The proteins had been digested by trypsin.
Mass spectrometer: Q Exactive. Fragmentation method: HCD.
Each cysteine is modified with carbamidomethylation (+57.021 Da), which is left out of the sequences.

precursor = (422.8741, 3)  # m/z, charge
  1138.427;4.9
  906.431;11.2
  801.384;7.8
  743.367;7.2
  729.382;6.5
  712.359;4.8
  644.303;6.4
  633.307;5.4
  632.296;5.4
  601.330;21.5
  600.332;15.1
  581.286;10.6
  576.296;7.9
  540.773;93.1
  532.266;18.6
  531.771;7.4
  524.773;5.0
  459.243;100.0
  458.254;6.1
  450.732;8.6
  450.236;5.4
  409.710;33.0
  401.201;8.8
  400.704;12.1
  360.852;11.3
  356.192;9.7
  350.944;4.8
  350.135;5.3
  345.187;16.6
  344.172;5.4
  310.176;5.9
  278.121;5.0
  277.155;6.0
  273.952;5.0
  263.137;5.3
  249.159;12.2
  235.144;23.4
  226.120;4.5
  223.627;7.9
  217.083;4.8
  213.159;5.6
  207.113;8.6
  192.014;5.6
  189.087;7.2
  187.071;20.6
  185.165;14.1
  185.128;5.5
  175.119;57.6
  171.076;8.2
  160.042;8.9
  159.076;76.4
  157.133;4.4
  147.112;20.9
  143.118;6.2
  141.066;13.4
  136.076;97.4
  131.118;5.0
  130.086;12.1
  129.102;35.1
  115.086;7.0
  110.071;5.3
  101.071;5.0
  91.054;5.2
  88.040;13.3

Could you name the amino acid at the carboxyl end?
R, that is, arginine.

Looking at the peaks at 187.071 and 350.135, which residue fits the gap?
The residue matching the gap of 163.064 is tyrosine (Y), residue mass 163.063.

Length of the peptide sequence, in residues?
Peptide length = 10 residues.

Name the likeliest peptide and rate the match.
DAYVEKDRDR
Match probability: 0.99
Could also be: n/a

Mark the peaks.
* 88.040 = a1+
* 136.076 = Y immonium
* 159.076 = a2+
* 175.119 = y1+
* 187.071 = b2+
* 223.627 = y3++
* 235.144 = int. YV-CO
* 263.137 = int. YV
* 345.187 = y5++
* 350.135 = b3+
* 360.852 = y8+++
* 400.704 = y6-H2O++
* 401.201 = y6-NH3++
* 409.710 = y6++
* 450.236 = y7-H2O++
* 450.732 = y7-NH3++
* 459.243 = y7++
* 531.771 = y8-H2O++
* 532.266 = y8-NH3++
* 540.773 = y8++
* 576.296 = y9++
* 801.384 = y6-NH3+